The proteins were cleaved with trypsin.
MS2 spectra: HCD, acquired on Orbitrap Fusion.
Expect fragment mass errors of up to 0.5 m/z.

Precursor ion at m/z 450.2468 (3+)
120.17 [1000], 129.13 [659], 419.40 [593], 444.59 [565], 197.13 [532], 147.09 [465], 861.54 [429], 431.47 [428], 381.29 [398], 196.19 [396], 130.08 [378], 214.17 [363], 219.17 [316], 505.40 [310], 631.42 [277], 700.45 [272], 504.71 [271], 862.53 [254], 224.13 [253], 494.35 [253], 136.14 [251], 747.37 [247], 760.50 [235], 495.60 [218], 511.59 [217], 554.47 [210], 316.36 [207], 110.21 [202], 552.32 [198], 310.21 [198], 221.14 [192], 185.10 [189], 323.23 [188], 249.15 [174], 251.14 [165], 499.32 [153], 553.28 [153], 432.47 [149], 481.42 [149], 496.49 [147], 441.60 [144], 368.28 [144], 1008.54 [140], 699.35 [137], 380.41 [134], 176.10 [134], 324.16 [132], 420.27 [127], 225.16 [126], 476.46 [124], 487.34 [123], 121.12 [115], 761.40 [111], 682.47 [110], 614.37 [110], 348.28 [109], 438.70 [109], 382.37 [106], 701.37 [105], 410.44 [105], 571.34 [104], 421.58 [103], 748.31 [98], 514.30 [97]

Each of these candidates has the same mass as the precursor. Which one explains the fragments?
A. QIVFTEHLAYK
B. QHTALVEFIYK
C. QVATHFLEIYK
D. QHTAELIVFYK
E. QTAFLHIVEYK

Answer: A

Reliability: 99%
Matched peaks: imm F = 120.17, y1-18 = 129.13, b7-18(2+) = 419.40, precursor-18(3+) = 444.59, y1 = 147.09, y7 = 861.54, y7(2+) = 431.47, y3 = 381.29, a2 = 214.17, y5 = 631.42, b6-18 = 700.45, y7+i = 862.53, y4 = 494.35, imm Y = 136.14, y6 = 760.50, y9(2+) = 554.47, y5(2+) = 316.36, imm H = 110.21, y2 = 310.21, b3-18 = 323.23, y8 = 1008.54, y6+i = 761.40, y5-17 = 614.37, y3+i = 382.37, b6-18+i = 701.37, b5-18 = 571.34